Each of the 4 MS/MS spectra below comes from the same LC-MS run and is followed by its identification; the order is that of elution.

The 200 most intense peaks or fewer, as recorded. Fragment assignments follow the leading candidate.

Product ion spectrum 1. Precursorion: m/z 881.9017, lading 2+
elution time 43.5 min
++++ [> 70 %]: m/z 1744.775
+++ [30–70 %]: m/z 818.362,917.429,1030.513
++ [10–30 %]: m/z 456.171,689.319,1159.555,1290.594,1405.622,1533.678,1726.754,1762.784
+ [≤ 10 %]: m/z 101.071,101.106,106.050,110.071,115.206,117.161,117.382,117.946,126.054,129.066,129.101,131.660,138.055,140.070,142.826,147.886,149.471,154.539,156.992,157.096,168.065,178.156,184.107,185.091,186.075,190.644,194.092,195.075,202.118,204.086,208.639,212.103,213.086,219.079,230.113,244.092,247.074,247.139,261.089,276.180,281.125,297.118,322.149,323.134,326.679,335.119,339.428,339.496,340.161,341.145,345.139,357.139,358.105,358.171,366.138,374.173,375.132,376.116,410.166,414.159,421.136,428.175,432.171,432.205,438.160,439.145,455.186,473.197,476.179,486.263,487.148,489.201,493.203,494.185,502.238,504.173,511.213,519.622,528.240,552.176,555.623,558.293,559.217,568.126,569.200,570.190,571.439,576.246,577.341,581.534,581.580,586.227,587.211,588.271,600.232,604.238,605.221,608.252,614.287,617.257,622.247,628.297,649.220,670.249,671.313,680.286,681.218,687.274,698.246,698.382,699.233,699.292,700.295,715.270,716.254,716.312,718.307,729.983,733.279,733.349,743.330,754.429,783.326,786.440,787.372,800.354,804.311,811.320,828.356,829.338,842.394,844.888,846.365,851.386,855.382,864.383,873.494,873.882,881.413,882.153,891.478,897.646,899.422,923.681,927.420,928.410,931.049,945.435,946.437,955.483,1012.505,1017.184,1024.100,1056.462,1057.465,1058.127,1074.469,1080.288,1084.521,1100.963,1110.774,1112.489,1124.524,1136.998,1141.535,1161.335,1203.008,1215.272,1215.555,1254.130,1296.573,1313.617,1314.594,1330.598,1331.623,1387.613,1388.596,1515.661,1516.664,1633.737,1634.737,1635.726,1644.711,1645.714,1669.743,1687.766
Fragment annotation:
mz,ion
335.119,y4
432.171,y5 +P
588.271,y6 +R
689.319,y7 +T
818.362,y8 +E
917.429,y9 +V
1030.513,y10 +L
1159.555,y11 +E
1290.594,y12 +M
1405.622,y13 +D
1533.678,y14 +Q
1634.737,y15 +T
230.113,b2 +QT
358.171,b3 +Q
473.197,b4 +D
604.238,b5 +M
733.279,b6 +E
846.365,b7 +L
945.435,b8 +V
1074.469,b9 +E
1331.623,b11 +TR
1687.766,b15
414.159,y5-H2O
671.313,y7-H2O
800.354,y8-H2O
899.422,y9-H2O
1012.505,y10-H2O
1141.535,y11-H2O
1387.613,y13-H2O
1388.596,y13-NH3
1515.661,y14-H2O
212.103,b2-H2O
213.086,b2-NH3
340.161,b3-H2O
341.145,b3-NH3
455.186,b4-H2O
456.171,b4-NH3
586.227,b5-H2O
587.211,b5-NH3
715.270,b6-H2O
716.254,b6-NH3
828.356,b7-H2O
829.338,b7-NH3
927.420,b8-H2O
928.410,b8-NH3
1056.462,b9-H2O
1313.617,b11-H2O
1314.594,b11-NH3
1669.743,b15-H2O
101.071,a1
202.118,a2
576.246,a5
1762.784,precursor
157.096,int. PS-CO
185.091,int. PS
219.079,int. DM-CO
244.092,int. QD
247.074,int. DM
261.089,int. ME
345.139,int. TQD
357.139,int. PSGD
358.105,int. DME-H2O
374.173,int. MEL
375.132,int. QDM
376.116,int. DME
476.179,int. TQDM
486.263,int. VETR
489.201,int. DMEL
504.173,int. QDME
946.437,b8 isotope
1057.465,b9-H2O isotope
1516.664,y14-H2O isotope
1635.726,y15 isotope
Rank 1: QTQDMELVETRPSGDG
Conf.: 0.99

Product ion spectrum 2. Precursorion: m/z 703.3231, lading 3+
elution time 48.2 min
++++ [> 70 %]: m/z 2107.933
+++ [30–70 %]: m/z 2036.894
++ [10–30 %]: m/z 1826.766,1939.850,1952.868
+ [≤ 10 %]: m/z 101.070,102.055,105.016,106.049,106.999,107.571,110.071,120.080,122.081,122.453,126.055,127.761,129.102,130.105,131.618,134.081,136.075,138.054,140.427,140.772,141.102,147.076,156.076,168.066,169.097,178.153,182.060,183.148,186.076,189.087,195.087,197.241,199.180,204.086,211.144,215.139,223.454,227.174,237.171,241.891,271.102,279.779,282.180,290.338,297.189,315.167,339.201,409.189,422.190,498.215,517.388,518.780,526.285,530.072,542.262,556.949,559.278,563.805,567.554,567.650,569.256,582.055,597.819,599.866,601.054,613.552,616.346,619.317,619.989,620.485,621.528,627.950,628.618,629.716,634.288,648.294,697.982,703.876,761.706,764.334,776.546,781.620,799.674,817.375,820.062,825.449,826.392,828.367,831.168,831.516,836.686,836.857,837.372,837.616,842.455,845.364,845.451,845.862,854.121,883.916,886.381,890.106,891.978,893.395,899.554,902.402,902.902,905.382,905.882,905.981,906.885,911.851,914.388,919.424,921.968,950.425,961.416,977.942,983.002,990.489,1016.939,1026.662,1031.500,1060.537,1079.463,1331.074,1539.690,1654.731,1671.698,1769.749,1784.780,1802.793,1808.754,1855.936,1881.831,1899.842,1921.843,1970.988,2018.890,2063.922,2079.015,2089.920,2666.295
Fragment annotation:
mz,ion
156.076,y1 +H
271.102,y2 +D
422.190,y6(2+)
1539.690,y11
1654.731,y12 +D
1769.749,y13 +D
1826.766,y14 +G
1939.850,y15 +L
2036.894,y16 +P
169.097,b2 +AP
282.180,b3 +L
339.201,b4 +G
569.256,b6 +DD
826.392,b14(2+)
919.424,b15(2+) +W
1952.868,b16 +D
1808.754,y14-H2O
905.382,y14-NH3(2+)
1921.843,y15-H2O
961.416,y15-H2O(2+)
2018.890,y16-H2O
817.375,b14-H2O(2+)
141.102,a2
2107.933,precursor
183.148,int. PL-CO
211.144,int. PL
498.215,int. PLGDD
102.055,imm. E
110.071,imm. H
120.080,imm. F
136.075,imm. Y
Rank 1: APLGDDFRYTERTEWDH
Conf.: 0.90

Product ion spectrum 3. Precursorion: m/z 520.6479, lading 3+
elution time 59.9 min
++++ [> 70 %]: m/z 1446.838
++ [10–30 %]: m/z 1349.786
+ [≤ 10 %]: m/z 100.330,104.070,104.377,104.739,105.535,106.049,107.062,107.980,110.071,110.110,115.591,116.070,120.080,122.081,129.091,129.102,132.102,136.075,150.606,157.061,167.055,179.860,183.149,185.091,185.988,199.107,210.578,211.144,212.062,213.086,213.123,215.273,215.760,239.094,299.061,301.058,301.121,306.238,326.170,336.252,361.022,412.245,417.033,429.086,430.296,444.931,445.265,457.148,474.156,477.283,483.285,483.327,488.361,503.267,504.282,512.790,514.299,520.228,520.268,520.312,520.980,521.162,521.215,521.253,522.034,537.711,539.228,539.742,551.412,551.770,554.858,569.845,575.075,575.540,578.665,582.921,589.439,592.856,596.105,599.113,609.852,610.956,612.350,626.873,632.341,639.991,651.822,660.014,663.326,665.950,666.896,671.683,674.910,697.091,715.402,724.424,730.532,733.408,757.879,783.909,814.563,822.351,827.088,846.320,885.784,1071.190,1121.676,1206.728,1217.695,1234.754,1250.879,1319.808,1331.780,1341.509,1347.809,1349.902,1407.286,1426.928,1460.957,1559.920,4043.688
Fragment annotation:
mz,ion
116.070,y1 +P
213.123,y2 +P
1121.676,y10
1234.754,y11 +I
1349.786,y12 +D
1446.838,y13 +P
211.144,b2 +LP
326.170,b3 +D
1347.809,b12
1331.780,y12-H2O
1217.695,b11-NH3
183.149,a2
1319.808,a12
1559.920,precursor
185.091,int. PD-CO
213.086,int. PD
Rank 1: LPDISSIRRVPLPP
Conf.: 0.90

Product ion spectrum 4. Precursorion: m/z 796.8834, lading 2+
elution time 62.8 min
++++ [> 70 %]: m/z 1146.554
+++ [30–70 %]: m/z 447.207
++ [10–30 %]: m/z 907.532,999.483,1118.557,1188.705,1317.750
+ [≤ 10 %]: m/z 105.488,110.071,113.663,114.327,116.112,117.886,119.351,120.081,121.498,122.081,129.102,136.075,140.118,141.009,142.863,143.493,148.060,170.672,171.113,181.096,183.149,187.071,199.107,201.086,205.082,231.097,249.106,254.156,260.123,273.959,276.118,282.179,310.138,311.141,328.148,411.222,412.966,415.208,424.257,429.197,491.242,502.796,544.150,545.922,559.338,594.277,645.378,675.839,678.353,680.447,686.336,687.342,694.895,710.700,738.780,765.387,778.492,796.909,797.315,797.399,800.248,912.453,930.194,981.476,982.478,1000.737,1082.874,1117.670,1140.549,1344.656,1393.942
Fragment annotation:
mz,ion
249.106,y2 +ET
447.207,y4 +PT
594.277,y5 +F
678.353,b6
765.387,b7 +S
912.453,b8 +F
999.483,b9 +S
1146.554,b10 +F
1344.656,b12 +PT
231.097,y2-H2O
429.197,y4-H2O
981.476,b9-H2O
491.242,b9-H2O(2+)
1118.557,a10
171.113,int. PT-CO
181.096,int. PT-H2O
199.107,int. PT
310.138,int. PTE-H2O
328.148,int. PTE
120.081,imm. F
136.075,imm. Y
311.141,int. PTE-H2O isotope
982.478,b9-H2O isotope
Rank 1: SYRSLASFSFPTET
Conf.: 0.90
Another precursor seems to contribute: AGPAVRLIEPLAEAGE/2 at m/z 796.94, with y1 148.060, y2 205.082, y3 276.118, y7 686.336, b8 778.492, b9 907.532, b11 1117.670, b12 1188.705, b13 1317.750

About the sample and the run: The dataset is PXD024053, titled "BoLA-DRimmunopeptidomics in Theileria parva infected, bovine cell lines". In terms of species, the sample is from Bos taurus. The peptides were not produced by a protease digestion step.